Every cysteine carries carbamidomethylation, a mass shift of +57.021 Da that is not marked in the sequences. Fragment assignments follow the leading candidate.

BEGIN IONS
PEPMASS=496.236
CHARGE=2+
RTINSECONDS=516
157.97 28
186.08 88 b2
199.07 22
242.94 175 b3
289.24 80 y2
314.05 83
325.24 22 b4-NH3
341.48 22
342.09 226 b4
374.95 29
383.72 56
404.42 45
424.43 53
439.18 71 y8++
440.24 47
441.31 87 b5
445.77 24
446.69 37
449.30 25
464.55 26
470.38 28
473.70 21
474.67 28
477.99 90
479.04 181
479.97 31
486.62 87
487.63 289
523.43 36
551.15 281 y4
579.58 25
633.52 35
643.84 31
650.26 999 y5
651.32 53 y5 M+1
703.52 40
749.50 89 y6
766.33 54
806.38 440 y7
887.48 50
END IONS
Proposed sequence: NAGVVM[Oxidation]DNR
Certainty: high, 99%
Other possibilities: -
Molecular formula: C38H66N14O15S
Monoisotopic mass: 990.4553 Da
Cleavages seen: 6 of 8
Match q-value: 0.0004
Measured neutral mass: 990.457 Da

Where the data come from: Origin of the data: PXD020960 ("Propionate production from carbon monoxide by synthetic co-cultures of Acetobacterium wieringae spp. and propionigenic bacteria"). Species in the dataset: Acetobacterium wieringae and Anaerotignum neopropionicum DSM 3847. Sample conditions: strain: Acetobacterium wieringae strain JM + Anaerotignum neopropionicum DSM 3847; material: cell pellet; treatment: carbon monoxide with 20 mM acetate; medium: basal medium with 1 mM formate, 0.1 g/L yeast extract, 20 mM acetate, CO/N2/CO2 (50:30:20) headspace; time: day 4; extract: SDS lysate, in-gel trypsin digest; fraction: gel slice 2. The digestion used trypsin. Instrument: LTQ Orbitrap, CID. Fragment m/z values are accurate only to about 0.5.